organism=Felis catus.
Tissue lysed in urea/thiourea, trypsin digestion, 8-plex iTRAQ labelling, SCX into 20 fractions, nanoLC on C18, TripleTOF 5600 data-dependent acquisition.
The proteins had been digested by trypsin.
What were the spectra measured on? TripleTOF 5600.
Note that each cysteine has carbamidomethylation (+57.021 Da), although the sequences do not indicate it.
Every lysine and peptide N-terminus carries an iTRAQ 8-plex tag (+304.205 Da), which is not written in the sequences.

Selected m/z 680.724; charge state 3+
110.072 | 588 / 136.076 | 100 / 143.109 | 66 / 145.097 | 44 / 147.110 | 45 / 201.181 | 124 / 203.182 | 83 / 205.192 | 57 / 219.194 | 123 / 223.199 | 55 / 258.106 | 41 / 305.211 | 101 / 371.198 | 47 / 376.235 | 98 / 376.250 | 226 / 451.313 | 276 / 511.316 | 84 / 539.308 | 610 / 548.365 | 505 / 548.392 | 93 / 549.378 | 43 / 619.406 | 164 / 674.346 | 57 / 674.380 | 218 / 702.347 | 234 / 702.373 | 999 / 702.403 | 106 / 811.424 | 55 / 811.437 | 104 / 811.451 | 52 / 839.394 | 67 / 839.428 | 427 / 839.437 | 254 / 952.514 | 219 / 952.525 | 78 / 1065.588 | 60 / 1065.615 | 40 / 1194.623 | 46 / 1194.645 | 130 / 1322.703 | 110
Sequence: AYYHLLEQVAPK
Confidence: 0.99
Molecular formula: C82[13C]14H150N22[15N]2O24
Explained intensity: 70%
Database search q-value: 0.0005
Species: Felis catus
Neutral mass: 2039.150 Da
Fragment annotation: imm. H at 110.072, imm. Y at 136.076, EQ internal at 258.106, whole tag at 305.211, b1+ at 376.250, y1+ at 451.313, a2+ at 511.316, b2+ at 539.308, y2+ at 548.365, y3+ at 619.406, a3+ at 674.380, b3+ at 702.373, a4+ at 811.437, b4+ at 839.437, b5+ at 952.514, b6+ at 1065.615, b7+ at 1194.645, b8+ at 1322.703